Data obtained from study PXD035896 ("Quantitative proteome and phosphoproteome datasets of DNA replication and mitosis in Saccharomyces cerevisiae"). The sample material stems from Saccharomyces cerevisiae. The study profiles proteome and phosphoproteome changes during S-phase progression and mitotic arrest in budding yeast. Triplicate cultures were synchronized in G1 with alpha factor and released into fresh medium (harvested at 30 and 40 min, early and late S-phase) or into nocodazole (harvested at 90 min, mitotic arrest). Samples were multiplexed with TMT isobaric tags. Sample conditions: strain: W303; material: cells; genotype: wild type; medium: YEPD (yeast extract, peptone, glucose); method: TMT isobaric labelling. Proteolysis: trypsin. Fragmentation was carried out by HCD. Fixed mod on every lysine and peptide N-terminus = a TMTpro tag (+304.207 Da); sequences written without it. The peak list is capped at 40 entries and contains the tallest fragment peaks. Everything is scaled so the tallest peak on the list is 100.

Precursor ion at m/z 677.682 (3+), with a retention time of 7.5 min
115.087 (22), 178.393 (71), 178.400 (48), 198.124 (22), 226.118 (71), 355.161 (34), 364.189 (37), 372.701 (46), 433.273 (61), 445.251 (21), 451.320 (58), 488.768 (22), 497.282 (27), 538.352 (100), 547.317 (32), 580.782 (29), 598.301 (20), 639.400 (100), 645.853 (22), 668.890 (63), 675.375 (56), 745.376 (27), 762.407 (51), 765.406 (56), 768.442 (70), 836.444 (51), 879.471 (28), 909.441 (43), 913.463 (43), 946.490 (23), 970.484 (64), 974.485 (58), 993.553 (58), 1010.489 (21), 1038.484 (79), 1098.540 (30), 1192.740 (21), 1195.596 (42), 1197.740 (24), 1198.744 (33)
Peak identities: 451.320 [y1 +K]; 538.352 [y2 +S]; 639.400 [y3 +T]; 768.442 [y4 +E]; 993.553 [y6 +PQ]; 497.282 [y6(2+)]; 433.273 [b1 +Q]; 547.317 [b2 +N]; 675.375 [b3 +Q]; 762.407 [b4 +S]; 909.441 [b5 +M[Oxidation]]; 1038.484 [b6 +E]; 879.471 [y5-NH3]; 488.768 [y6-NH3(2+)]; 745.376 [b4-NH3]; 974.485 [b6-CH4SO]; 1010.489 [a6]; 198.124 [internal PQ-CO]; 226.118 [internal PQ]; 355.161 [internal EPQ]
Putative peptide: QNQSM[Oxidation]EPQETSK - very strong
Chemical formula: C71[13C]14H141N19[15N]4O31S
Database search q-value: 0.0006
Organism: Saccharomyces cerevisiae
Measured neutral mass: 2030.024 Da
Residues the ladder does not order: P7-Q8